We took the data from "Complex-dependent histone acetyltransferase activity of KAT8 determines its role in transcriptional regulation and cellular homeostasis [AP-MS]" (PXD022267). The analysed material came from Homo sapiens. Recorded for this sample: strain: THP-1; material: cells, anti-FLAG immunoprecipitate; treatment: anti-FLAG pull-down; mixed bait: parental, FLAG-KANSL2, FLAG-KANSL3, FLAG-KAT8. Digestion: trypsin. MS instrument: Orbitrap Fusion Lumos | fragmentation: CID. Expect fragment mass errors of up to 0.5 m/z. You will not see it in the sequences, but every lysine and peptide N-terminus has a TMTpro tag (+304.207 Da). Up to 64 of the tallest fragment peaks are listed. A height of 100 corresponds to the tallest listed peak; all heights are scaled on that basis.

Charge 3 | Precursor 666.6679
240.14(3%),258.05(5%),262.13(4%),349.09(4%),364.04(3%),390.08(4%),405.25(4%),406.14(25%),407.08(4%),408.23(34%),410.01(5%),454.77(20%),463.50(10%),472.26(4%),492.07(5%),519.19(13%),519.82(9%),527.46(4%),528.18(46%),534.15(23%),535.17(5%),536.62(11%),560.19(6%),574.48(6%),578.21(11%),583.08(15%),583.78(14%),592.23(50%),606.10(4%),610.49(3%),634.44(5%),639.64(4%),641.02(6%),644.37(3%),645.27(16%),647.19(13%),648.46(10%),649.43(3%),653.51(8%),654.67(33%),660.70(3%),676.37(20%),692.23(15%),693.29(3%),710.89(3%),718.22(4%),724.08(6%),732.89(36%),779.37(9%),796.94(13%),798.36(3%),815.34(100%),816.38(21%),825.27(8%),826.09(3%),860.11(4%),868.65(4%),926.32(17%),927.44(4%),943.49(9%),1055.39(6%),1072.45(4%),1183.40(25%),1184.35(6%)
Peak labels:
m/z 262.13: y2
m/z 349.09: y3
m/z 406.14: y4
m/z 534.15: y5
m/z 647.19: y6
m/z 718.22: y7
m/z 815.34: y8
m/z 408.23: y8^2
m/z 943.49: y9
m/z 472.26: y9^2
m/z 1072.45: y10
m/z 536.62: y10^2
m/z 710.89: y13^2
m/z 578.21: b3
m/z 692.23: b4
m/z 779.37: b5
m/z 926.32: b6
m/z 1055.39: b7
m/z 1183.40: b8
m/z 592.23: b8^2
m/z 676.37: b10^2
m/z 732.89: b11^2
m/z 796.94: b12^2
m/z 825.27: b13^2
m/z 560.19: b3-18
m/z 583.08: b8-18^2
m/z 364.04: a1
m/z 645.27: y12-17^2 or y12-18^2
m/z 407.08: y4 M+1
m/z 535.17: y5 M+1
m/z 693.29: b4 M+1
m/z 816.38: y8 M+1
m/z 927.44: b6 M+1
m/z 1184.35: b8 M+1
Best hit: SSVNSM[Oxidation]EQPALQGSSR (confidence 0.99)
Calculated monoisotopic mass: 1996.9809 Da
Precursor error: +0.5 ppm
Backbone bonds with an ion: 12 of 15
Observed mass: 1996.982 Da
Residues whose order the peaks leave open: S1-V3, S15-R16